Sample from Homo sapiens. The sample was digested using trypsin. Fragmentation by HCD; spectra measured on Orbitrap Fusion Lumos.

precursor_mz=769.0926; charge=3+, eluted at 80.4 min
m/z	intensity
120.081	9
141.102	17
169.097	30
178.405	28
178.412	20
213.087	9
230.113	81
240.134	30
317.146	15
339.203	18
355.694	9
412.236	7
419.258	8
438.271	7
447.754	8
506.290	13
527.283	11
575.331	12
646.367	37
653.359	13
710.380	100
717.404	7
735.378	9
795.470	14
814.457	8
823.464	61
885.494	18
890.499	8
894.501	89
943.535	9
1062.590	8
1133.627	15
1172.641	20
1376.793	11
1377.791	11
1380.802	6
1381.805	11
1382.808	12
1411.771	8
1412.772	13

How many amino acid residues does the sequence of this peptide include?
A total of 20 residues.

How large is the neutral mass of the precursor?
It comes to 2304.256 Da, via (m/z − 1.00728) × 3.

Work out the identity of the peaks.
230.113 y2 +PN; 317.146 y3 +S; 527.283 y5 +PL; 735.378 y7 +HA; 1172.641 y11; 1411.771 y14 +PAA; 419.258 b1 +(tmtpro)-N; 506.290 b2 +S; 653.359 b3 +F; 710.380 b4 +G; 823.464 b5 +L; 894.501 b6 +A; 1062.590 b8 +PA; 1133.627 b9 +A; 213.087 y2-NH3; 795.470 a5; 141.102 int AP-CO; 169.097 int AP; 240.134 int APA; 339.203 int PLQ; 438.271 int PLQV; 575.331 int PLQVH; 646.367 int PLQVHA; 120.081 imm F; 1412.772 y14 M+1

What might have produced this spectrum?
(tmtpro)-NSFGLAPAAPLQVHAPLSPN
Estimated confidence: 99%